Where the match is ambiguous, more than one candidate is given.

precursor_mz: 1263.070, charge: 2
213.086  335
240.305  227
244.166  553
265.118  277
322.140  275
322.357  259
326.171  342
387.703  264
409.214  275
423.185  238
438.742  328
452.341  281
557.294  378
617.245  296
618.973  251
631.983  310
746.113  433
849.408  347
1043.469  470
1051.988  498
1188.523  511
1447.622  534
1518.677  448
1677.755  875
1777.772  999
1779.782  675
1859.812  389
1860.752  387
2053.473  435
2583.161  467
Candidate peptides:
1) TGYTPDITGTAC(cam)VDLNEC(cam)NQAPK, 90%
Modified residues: carbamidomethylation on C12 and carbamidomethylation on C18; Chemical formula: C104H165N29O40S2; Matched intensity: 53%; Bonds covered: 9 of 22; Protein's organism: Mus musculus; Residues the ladder does not order: T1-Y3, P5-I7, G9-T10, C12-V13, D14-C18, N19-A21, P22-K23
Interpreted peaks: y2 (244.166), y5 (557.294), y10 (1188.523), y12 (1447.622), y13 (1518.677), y16 (1777.772), y19^2 (1051.988), b3 (322.140), b4 (423.185), b8 (849.408), y19-NH3^2 (1043.469), b6-H2O (617.245), int. PD (213.086), int. YT (265.118), int. PDI (326.171)

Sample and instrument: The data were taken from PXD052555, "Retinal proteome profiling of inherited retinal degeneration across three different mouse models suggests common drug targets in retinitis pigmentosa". This one is from Mus musculus. Conditions of this sample: material: retina; genotype: Pde6b rd10 homozygous; health: retinitis pigmentosa model; time: postnatal day 38; setting: dark rearing to postnatal day 28, then cyclic light rearing for 9 days; sex: female. The protease used was trypsin. Spectra from Q Exactive, fragmentation method HCD.